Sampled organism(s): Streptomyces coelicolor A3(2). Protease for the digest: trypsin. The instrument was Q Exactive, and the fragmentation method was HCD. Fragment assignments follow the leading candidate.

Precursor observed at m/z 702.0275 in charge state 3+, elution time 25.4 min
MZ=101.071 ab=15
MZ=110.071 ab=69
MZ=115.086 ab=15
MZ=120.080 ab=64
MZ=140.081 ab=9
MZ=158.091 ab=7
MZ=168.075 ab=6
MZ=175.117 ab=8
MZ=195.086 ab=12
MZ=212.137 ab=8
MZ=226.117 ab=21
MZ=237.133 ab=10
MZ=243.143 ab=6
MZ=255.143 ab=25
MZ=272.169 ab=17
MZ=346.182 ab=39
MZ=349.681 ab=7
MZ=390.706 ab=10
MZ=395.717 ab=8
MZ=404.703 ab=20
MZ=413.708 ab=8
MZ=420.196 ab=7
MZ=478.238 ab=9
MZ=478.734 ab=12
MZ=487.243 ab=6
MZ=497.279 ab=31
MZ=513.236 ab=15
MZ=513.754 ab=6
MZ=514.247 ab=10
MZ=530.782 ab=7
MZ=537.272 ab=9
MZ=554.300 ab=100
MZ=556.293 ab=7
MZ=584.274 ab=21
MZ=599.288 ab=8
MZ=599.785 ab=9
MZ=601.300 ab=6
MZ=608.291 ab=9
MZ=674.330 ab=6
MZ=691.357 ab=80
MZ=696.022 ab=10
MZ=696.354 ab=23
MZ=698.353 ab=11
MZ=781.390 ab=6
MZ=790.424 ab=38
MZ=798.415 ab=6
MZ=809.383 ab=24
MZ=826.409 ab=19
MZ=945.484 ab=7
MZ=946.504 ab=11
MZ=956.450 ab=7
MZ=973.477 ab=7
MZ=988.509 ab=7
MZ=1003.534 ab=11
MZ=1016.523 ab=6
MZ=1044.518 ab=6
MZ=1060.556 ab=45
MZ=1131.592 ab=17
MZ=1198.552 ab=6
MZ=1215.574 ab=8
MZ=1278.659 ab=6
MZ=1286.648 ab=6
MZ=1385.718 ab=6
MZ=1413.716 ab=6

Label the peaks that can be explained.
175.12 [y1 +R], 272.17 [y2 +P], 497.28 [y4 +PQ], 554.30 [y5 +G], 691.36 [y6 +H], 346.18 [y6++], 790.42 [y7 +V], 395.72 [y7++], 1003.53 [y10 +GGV], 1060.56 [y11 +G], 530.78 [y11++], 1131.59 [y12 +A], 1278.66 [y13 +F], 988.51 [y20++], 601.30 [b6], 698.35 [b7 +P], 349.68 [b7++], 826.41 [b8 +Q], 413.71 [b8++], 973.48 [b9 +F], 487.24 [b9++], 1044.52 [b10 +A], 1215.57 [b13 +GGG], 608.29 [b13++], 1413.72 [b15 +VV], 255.14 [y2-NH3], 537.27 [y5-NH3], 674.33 [y6-NH3], 168.08 [b2-H2O], 513.24 [b5-NH3], 584.27 [b6-NH3], 809.38 [b8-NH3], 404.70 [b8-H2O++], 956.45 [b9-NH3], 478.24 [b9-H2O++], 478.73 [b9-NH3++], 513.75 [b10-H2O++], 514.25 [b10-NH3++], 1198.55 [b13-NH3], 599.29 [b13-H2O++], 101.07 [a1], 158.09 [a2], 798.42 [a8], 945.48 [a9], 1016.52 [a10], 1385.72 [a15], 696.02 [prec-H2O+++], 696.35 [prec-NH3+++], 195.09 [int. HG], 226.12 [int. PQ], 237.13 [int. VH], 420.20 [int. HGPQ], 110.07 [Imm-H], 120.08 [Imm-F], 599.79 [b13-H2O++ isotope]

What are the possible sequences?
* QGSTRAPQFAGGGVVHGPQPR (0.99)

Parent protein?
Large ribosomal subunit protein uL4 (rplD, Q9L0D9), residues 76 to 96.

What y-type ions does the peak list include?
y1, y2, y4, y5, y6, y7, y10, y11, y12, y13 and y20.

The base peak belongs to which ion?
It is y5 at m/z 554.300: the last 5 residues (GPQPR), charge 1+.

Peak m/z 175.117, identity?
What appears at m/z 175.117 is y1, namely the last residue (R), charge 1+.